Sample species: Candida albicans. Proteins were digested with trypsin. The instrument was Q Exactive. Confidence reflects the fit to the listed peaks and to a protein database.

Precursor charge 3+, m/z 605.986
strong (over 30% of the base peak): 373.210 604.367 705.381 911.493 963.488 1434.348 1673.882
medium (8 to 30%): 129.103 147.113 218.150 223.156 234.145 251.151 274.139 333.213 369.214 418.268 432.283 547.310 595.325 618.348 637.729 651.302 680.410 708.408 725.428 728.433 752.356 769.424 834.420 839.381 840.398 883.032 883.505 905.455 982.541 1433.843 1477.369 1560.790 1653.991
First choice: AAIIRAEGEAESADVVSK
Confidence: 0.99
Modified residues: none; Bonds covered: 12 of 17; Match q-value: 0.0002; Neutral mass: 1814.936 Da
Fragment annotation: 129.103 is y1-H2O, 147.113 is y1, 234.145 is y2, 333.213 is y3, 432.283 is y4, 547.310 is y5, 618.348 is y6, 705.381 is y7, 708.408 is b7-NH3, 725.428 is b7, 834.420 is y8, 883.505 is a9, 905.455 is y9, 911.493 is b9, 982.541 is b10, 1560.790 is y15, 1673.882 is y16